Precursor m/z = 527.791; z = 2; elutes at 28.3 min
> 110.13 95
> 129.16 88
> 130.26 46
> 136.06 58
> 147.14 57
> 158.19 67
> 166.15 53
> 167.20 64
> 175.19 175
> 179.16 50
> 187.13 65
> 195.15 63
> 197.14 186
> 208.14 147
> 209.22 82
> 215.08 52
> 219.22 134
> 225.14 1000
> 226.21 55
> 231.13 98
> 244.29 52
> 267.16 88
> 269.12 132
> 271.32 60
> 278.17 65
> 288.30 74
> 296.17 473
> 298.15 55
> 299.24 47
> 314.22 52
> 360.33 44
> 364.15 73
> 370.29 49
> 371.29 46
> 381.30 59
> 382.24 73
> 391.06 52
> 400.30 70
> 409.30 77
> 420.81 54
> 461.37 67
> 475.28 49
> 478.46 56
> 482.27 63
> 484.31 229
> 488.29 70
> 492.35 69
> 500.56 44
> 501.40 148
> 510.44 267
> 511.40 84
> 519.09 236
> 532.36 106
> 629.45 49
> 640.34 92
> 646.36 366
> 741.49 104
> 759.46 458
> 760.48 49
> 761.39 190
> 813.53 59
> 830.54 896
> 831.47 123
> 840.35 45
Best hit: SHALNATK[+57.0215]R - fairly confident
Modified residues: carbamidomethylation on K8
Molecular formula: C43H75N17O14
Explained intensity: 63%
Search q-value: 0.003
Measured neutral mass: 1053.567 Da
Matched peaks: 110.13 -> immonium H; 158.19 -> y1-NH3; 175.19 -> y1; 197.14 -> a2; 208.14 -> b2-NH3; 225.14 -> b2; 267.16 -> y4²⁺; 278.17 -> b3-H2O; 296.17 -> b3; 360.33 -> y2; 381.30 -> a4; 409.30 -> b4; 461.37 -> y3; 484.31 -> y8²⁺; 519.09 -> p-H2O²⁺; 532.36 -> y4; 629.45 -> y5-NH3; 646.36 -> y5; 741.49 -> y6-H2O; 759.46 -> y6; 760.48 -> y6 isotope; 813.53 -> y7-NH3; 830.54 -> y7; 831.47 -> y7 isotope

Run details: Organism: Salmonella phage SPN3US. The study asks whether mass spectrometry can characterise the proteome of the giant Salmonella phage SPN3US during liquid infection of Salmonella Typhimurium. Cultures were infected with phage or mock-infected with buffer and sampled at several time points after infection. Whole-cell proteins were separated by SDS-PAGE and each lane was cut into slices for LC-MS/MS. Recorded for this sample: material: cells; medium: M9CA medium with glucose. The protease here was trypsin. These spectra were measured on Orbitrap Fusion Lumos. Fragments were measured at unit resolution, so match them within 0.5 m/z.